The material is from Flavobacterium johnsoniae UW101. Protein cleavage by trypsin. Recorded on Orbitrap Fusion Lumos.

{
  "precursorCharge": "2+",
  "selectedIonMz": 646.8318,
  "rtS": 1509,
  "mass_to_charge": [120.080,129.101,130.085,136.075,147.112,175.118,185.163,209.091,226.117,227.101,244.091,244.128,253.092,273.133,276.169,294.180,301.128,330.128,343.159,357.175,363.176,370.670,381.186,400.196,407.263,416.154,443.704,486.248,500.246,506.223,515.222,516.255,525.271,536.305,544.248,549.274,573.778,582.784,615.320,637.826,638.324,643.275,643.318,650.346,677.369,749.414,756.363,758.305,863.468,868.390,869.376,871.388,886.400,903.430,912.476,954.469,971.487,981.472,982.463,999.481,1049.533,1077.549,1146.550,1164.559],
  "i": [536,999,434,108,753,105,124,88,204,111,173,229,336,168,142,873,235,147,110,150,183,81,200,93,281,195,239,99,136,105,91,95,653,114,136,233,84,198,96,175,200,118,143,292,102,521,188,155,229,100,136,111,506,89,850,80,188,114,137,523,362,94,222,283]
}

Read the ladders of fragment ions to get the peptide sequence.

For the precursor at m/z 646.8318 in charge state 2+, the neutral mass is 1291.649 Da.

From the C-terminus, the y series, with water plus one proton (19.018) as its origin:
y1 147.112: +128.094 = K
y2 294.180: +147.068 = F
y3 407.263: +113.083 = L/I
y4 536.305: +129.042 = E
y5 650.346: +114.041 = N
y6 749.414: +99.068 = V
y7 912.476: +163.062 = Y
y8 1049.533: +137.057 = H
y9 1164.559: +115.026 = D
Spacing between the final y ion and MH+: 128.10 = K

Stepping through the b ions from the N-terminus, beginning from a proton (1.007):
b2 244.128: +243.121 = a mass that would fit D + K, or G + W, or R + S
b3 381.186: +137.058 = H
b4 544.248: +163.062 = Y
b5 643.318: +99.070 = V
b7 886.400: +243.082 = a mass that would fit D + Q, or E + N, or G + W
b8 999.481: +113.081 = L/I
b9 1146.550: +147.069 = F
The whole peptide (MH+ - H2O) lies 128.10 above the last b ion, matching K

The peptide KDHYVNELFK is the match, with a theoretical mass of 1291.656 Da. These steps cannot tell L from I.

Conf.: very strong, 99%
Annotation: 129.101 = y1-H2O, 294.180 = y2, 912.476 = y7, 147.112 = y1, 525.271 = y8++, 120.080 = imm(F), 999.481 = b8, 749.414 = y6, 886.400 = b7, 130.085 = y1-NH3, 1049.533 = y8, 253.092 = DH internal, 650.346 = y5, 1164.559 = y9, 407.263 = y3, 443.704 = b7++, 301.128 = HY internal, 244.128 = b2, 1146.550 = b9, 226.117 = b2-H2O, 381.186 = b3, 638.324 = prec-NH3++, 582.784 = y9++, 416.154 = DHY internal, 971.487 = a8, 363.176 = b3-H2O, 637.826 = prec-H2O++, 244.091 = NE internal, 273.133 = HY-CO internal, 357.175 = NEL internal, 643.318 = b5, 276.169 = y2-H2O, 982.463 = b8-NH3, 500.246 = b8++, 544.248 = b4, 869.376 = b7-NH3, 981.472 = b8-H2O, 536.305 = y4, 227.101 = b2-NH3, 343.159 = VNE internal, 136.075 = imm(Y), 506.223 = YVNE internal, 868.390 = b7-H2O, 615.320 = a5, 516.255 = a4, 400.196 = HYV internal, 515.222 = DHYV internal, 573.778 = b9++, 370.670 = b6-NH3++
Probable co-eluting peptide: DDVVSVKPGYGR [z=2] - 175.118 = y1, 330.128 = b3, 549.274 = y5, 677.369 = y6, 863.468 = y8